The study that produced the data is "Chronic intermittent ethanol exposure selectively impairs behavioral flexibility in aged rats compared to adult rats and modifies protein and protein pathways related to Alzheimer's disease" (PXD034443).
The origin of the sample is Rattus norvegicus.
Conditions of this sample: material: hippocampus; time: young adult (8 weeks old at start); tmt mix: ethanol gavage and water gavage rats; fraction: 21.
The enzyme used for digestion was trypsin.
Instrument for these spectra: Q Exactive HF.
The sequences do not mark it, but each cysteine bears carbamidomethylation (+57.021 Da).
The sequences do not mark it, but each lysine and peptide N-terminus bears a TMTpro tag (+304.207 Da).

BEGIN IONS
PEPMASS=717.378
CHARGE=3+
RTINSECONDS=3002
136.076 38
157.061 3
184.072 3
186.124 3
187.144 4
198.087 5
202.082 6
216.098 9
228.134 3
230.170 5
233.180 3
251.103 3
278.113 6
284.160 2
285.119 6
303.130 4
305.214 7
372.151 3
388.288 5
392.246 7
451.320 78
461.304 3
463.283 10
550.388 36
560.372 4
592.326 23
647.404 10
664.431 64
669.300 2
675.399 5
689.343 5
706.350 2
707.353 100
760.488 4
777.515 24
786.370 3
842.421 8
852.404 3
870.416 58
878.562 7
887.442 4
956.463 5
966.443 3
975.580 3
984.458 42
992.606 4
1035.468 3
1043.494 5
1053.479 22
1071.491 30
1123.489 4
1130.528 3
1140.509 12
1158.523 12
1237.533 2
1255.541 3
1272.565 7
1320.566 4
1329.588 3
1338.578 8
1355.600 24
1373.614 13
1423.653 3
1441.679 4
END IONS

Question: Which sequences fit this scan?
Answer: SAEDYNSSNTLNVK
Conf.: 99%

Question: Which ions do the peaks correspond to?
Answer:
* 451.320 = y1
* 550.388 = y2
* 664.431 = y3
* 777.515 = y4
* 878.562 = y5
* 992.606 = y6
* 392.246 = b1
* 463.283 = b2
* 592.326 = b3
* 707.353 = b4
* 870.416 = b5
* 984.458 = b6
* 1071.491 = b7
* 1158.523 = b8
* 1272.565 = b9
* 1373.614 = b10
* 647.404 = y3-NH3
* 760.488 = y4-NH3
* 975.580 = y6-NH3
* 689.343 = b4-H2O
* 852.404 = b5-H2O
* 966.443 = b6-H2O
* 1053.479 = b7-H2O
* 1140.509 = b8-H2O
* 1255.541 = b9-NH3
* 1355.600 = b10-H2O
* 842.421 = a5
* 956.463 = a6
* 1043.494 = a7
* 1130.528 = a8
* 184.072 = internal NS-H2O
* 198.087 = internal NT-H2O
* 202.082 = internal NS
* 216.098 = internal NT
* 228.134 = internal LN
* 278.113 = internal YN
* 285.119 = internal SNT-H2O
* 303.130 = internal SNT
* 136.076 = immonium Y
* 305.214 = intact tag

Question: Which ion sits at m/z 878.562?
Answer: mz=878.562; ion=y5; description=the last 5 residues (TLNVK), charge 1+

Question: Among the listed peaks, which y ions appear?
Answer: y1, y2, y3, y4, y5 and y6.

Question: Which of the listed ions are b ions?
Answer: b1, b2, b3, b4, b5, b6, b7, b8, b9 and b10.

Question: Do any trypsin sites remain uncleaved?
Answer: Count: 0.